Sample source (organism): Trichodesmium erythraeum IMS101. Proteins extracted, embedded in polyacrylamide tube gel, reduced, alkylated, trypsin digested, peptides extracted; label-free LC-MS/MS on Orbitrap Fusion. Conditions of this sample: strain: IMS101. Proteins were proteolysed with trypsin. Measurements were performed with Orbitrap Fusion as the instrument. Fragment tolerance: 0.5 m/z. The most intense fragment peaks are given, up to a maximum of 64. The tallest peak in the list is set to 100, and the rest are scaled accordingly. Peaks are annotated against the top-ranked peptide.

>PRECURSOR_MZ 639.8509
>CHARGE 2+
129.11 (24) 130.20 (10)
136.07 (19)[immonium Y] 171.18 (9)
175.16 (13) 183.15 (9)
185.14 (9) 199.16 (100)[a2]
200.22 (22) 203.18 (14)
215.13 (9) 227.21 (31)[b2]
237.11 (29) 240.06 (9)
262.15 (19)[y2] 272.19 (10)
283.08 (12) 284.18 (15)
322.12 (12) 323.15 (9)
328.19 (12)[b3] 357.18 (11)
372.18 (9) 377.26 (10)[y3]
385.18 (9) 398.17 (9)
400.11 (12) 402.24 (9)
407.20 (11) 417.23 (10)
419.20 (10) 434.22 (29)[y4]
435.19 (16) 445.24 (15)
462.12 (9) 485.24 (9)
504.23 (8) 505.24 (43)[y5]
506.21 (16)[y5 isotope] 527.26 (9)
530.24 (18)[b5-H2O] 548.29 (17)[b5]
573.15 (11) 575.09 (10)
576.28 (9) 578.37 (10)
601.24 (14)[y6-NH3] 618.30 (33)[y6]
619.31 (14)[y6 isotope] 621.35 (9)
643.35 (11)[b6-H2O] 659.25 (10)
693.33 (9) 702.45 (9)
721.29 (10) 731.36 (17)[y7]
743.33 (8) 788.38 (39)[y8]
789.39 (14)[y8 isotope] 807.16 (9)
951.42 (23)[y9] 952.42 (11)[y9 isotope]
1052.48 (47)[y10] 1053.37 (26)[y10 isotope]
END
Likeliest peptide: LITYGLLAGDKD [confident, 99%]
Mods: none
Precursor error: +0.4 ppm
Intensity explained: 54%
Bonds covered: 9 of 11
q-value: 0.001
Protein's organism: Trichodesmium erythraeum
Peptide ends: one end was not made by the enzyme
Residues whose order the peaks leave open: K11-D12